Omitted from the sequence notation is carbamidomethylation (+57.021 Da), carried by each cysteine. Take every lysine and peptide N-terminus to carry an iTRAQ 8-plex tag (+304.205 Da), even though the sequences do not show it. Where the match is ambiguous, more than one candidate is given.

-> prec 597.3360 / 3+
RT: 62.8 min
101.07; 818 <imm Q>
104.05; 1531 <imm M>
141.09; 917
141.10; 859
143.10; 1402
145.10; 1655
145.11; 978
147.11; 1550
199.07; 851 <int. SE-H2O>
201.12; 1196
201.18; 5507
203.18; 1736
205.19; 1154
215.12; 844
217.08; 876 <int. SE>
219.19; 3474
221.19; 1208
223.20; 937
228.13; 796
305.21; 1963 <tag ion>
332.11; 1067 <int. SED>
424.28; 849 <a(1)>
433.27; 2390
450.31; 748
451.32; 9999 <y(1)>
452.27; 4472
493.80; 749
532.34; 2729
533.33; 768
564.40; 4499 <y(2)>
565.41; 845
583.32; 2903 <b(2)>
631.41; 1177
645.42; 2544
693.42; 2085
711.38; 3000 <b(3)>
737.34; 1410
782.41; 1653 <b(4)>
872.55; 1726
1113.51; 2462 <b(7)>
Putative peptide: FMQASEDLLK
Estimated confidence: 0.99
Not ruled out: none
Modified residues: only the fixed ones; Elemental formula: C66[13C]14H132N18[15N]2O23S; Precursor neutral mass: 1788.986 Da; Order not shown by the fragments: F1-M2, S5-D7

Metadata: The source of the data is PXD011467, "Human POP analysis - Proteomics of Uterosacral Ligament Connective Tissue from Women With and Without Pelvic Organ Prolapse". The analysed material came from Homo sapiens. The sample: material: uterosacral ligament connective tissue. Enzymatic digestion was performed using trypsin. Source instrument: Q Exactive.